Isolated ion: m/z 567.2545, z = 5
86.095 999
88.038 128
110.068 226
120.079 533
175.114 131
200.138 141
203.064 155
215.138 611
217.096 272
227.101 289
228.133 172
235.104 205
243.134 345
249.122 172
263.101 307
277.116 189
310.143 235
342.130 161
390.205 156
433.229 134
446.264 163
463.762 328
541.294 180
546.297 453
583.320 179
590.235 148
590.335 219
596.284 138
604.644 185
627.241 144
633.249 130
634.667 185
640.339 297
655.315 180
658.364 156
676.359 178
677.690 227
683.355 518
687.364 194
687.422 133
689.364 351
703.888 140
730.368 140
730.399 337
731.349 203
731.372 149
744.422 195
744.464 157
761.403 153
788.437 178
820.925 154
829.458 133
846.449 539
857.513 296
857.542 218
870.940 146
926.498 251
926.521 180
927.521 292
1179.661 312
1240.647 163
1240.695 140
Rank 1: FDPETNSDDAC(cam)TYHPGVPVFHDALK
Confidence in the match: 0.90
Modified residues: carbamidomethylation on C11 | Formula: C125H178N32O42S | Precursor mass error: -4.8 ppm | Matched intensity: 35% | Cleavages seen: 10 of 24 | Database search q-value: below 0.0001 | Species: Homo sapiens | Neutral mass: 2831.236 Da | Residues whose order the peaks leave open: F1-D2, P3-T5, N6-D9, C11-H14, P15-V17, D22-K25
Ions assigned:
Imm-L/I 86.095
Imm-H 110.068
Imm-F 120.079
a2 235.104
b2 263.101
internal-DPE 342.130
y4 446.264
y8++ 463.762
y5 583.320
b5 590.235
y11++ 590.335
internal-PVFHD 596.284
y16+++ 604.644
y6 730.399
y13-H2O++ 731.372
y7 829.458
y15++ 870.940
y8 926.498
y11 1179.661

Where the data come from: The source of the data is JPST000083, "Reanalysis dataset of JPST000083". The sample material stems from Homo sapiens. iPSC protein digest analysed without prefractionation on a two-meter monolithic silica C18 capillary column coupled to a TripleTOF 5600; data searched with ProteinPilot, X!Tandem and Comet against UniProt/Swiss-Prot human. Conditions of this sample: strain: 414C2 induced pluripotent stem cell line; material: cells. Peptides were generated by digestion with trypsin. The instrument was TripleTOF 5600.